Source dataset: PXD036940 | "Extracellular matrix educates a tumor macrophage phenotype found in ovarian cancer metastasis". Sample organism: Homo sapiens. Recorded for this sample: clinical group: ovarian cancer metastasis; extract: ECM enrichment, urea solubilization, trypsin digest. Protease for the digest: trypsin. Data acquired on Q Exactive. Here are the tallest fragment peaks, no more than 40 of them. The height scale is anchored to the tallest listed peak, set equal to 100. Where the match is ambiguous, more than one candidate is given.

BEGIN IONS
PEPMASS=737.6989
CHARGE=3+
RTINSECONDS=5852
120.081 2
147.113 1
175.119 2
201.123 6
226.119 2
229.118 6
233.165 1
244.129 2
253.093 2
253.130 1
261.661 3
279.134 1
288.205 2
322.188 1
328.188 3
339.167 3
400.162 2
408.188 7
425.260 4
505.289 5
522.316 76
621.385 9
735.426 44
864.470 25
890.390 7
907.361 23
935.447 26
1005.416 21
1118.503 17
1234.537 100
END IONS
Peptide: DLVAFHDFSSDLENVPHLR (prob. 0.99)
Modified residues: none
Monoisotopic mass: 2210.0756 Da
Explained intensity: 72%
Bond coverage: 10 of 18
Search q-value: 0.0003
Observed mass: 2210.075 Da
Order taken from the database: D1-L2, A4-D11
Fragment matches: 120.08: immonium F | 175.12: y1 | 201.12: a2 | 229.12: b2 | 253.09: int(HD) | 261.66: y4(2+) | 288.21: y2 | 328.19: b3 | 400.16: int(FHD) | 425.26: y3 | 505.29: y4-NH3 | 522.32: y4 | 621.39: y5 | 735.43: y6 | 864.47: y7 | 1234.54: b11